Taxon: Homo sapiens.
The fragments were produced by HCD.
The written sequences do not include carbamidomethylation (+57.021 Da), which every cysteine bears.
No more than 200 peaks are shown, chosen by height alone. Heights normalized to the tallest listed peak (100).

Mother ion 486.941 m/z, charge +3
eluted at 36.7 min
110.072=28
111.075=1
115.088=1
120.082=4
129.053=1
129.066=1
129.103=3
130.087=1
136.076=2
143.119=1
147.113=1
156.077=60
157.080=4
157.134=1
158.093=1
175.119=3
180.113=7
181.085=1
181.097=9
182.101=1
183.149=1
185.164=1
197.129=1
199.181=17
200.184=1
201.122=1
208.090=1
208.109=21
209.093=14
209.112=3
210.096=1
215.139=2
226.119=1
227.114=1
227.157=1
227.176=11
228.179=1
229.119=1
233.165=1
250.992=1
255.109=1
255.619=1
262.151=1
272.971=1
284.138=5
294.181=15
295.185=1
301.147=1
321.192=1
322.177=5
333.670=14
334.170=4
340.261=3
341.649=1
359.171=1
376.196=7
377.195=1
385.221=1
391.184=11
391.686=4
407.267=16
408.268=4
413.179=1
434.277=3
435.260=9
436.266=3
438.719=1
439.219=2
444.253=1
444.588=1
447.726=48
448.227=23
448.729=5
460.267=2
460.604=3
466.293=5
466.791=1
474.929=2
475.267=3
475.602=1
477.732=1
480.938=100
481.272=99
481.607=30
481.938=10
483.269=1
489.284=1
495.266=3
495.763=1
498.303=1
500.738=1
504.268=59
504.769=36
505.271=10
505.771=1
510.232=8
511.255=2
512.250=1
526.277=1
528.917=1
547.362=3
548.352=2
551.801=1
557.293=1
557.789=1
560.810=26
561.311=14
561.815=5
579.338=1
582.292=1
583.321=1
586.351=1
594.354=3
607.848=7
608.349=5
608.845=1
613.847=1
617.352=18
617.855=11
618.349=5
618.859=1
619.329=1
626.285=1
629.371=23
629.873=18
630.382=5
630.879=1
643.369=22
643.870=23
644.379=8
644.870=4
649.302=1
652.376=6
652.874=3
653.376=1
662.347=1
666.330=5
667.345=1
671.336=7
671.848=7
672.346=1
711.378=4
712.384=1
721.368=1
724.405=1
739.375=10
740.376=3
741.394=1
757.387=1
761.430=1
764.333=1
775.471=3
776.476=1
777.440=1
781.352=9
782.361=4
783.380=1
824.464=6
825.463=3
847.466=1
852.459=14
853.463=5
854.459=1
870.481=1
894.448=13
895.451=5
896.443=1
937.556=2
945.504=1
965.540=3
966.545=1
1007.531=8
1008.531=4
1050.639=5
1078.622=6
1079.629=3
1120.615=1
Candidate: QPLLLLDRPEGAH, probability 99%
Mods: none | Monoisotopic mass: 1457.7991 Da | Taxon: Homo sapiens | Order not fixed by the main ion series: none
Labelled peaks: 480.94 is prec-H2O^3 | 481.27 is prec-H2O^3 M+1 | 156.08 is y1 | 504.27 is y9^2 | 447.73 is y8^2 | 504.77 is y9^2 M+1 | 481.61 is prec-H2O^3 M+2 | 110.07 is H immonium | 560.81 is y10^2 | 643.87 is b12-H2O^2 M+1 | 448.23 is y8^2 M+1 | 643.37 is b12-H2O^2 | 208.11 is b2-H2O | 617.35 is y11^2 | 199.18 is internal-LL-CO | 333.67 is y6^2 | 561.31 is y10^2 M+1 | 209.09 is b2-NH3 | 894.45 is y8 | 227.18 is internal-LL | 391.18 is y7^2 | 617.86 is y11^2 M+1 | 481.94 is prec-H2O^3 M+3 | 505.27 is y9^2 M+2 | 435.26 is b4-NH3 | 510.23 is y5 | 1007.53 is y9 | 607.85 is b11-H2O^2 | 652.38 is b12^2 | 448.73 is y8^2 M+2 | 895.45 is y8 M+1 | 466.29 is b8-H2O^2 | 284.14 is y3 | 322.18 is b3-NH3 | 666.33 is y6 | 608.35 is b11-H2O^2 M+1 | 561.82 is y10^2 M+2 | 1008.53 is y9 M+1 | 391.69 is y7^2 M+1 | 334.17 is y6^2 M+1 | 157.08 is y1 M+1 | 547.36 is b5-H2O | 436.27 is b4-NH3 M+1 | 340.26 is internal-LLL | 652.87 is b12^2 M+1 | 775.47 is b7-H2O | 495.27 is y9-H2O^2 | 209.11 is b2-H2O M+1 | 434.28 is b4-H2O | 439.22 is y8-H2O^2 M+1 | 227.11 is y2 | 438.72 is y8-H2O^2 | 776.48 is b7-H2O M+1 | 385.22 is internal-LDR | 200.18 is internal-LL-CO M+1 | 579.34 is b10-H2O^2 | 649.30 is y6-NH3 | 498.30 is internal-LLDR | 764.33 is y7-NH3 | 495.76 is y9-H2O^2 M+1 | 653.38 is b12^2 M+2 | 466.79 is b8-H2O^2 M+1 | 255.62 is y5^2 | 1120.62 is y10 | 608.85 is b11-H2O^2 M+2 | 505.77 is y9^2 M+3 | 444.25 is y12^3 | 228.18 is internal-LL M+1 | 210.10 is b2-NH3 M+1 | 551.80 is y10-H2O^2 | 413.18 is y4 | 129.07 is internal-GA | 444.59 is y12^3 M+1 | 226.12 is b2 | 201.12 is internal-LD-CO | 321.19 is b3-H2O | 111.08 is H immonium M+1 | 229.12 is internal-LD